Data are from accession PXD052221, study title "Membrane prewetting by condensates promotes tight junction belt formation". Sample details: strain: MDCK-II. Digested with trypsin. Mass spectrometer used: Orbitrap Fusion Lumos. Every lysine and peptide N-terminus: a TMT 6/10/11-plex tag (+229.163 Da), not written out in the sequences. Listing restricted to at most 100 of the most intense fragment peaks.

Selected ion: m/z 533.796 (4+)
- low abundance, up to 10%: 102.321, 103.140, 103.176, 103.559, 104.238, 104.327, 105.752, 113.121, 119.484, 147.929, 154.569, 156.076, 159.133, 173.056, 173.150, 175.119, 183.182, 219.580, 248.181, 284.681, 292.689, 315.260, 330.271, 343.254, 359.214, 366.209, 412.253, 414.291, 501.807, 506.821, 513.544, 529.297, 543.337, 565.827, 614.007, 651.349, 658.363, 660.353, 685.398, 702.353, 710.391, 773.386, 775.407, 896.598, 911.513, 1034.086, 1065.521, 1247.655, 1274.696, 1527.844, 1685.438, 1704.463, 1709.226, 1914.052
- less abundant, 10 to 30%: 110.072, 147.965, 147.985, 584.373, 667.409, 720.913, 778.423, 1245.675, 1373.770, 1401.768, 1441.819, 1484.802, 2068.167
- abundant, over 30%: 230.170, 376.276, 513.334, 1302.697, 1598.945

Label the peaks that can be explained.
376.276 [y1 +K] | 513.334 [y2 +H] | 584.373 [y3 +A] | 292.689 [y3^2+] | 366.209 [y4^2+ +M(+15.99)] | 343.254 [b1 +L] | 414.291 [b2 +A] | 543.337 [b3 +E] | 658.363 [b4 +D] | 773.386 [b5 +D] | 565.827 [b6^2+ +K] | 1245.675 [b7 +D] | 1302.697 [b8 +G] | 1401.768 [b9 +V] | 667.409 [y4-CH4SO] | 1484.802 [b10-CH4SO] | 315.260 [a1] | 1274.696 [a8] | 1373.770 [a9] | 529.297 [precursor-H2O^4+] | 110.072 [immonium H] | 230.170 [tag ion]

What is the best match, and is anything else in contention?
LAEDDKDGVM(+15.99)AHK - secure, 99%

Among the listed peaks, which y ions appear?
y1, y2, y3 and y4.

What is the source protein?
ubiquitinyl hydrolase 1 (USP9X, A0A8C0S9B9), residues 494 to 506 (other genes whose proteins hold it: 4).

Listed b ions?
b1, b2, b3, b4, b5, b6, b7, b8 and b9.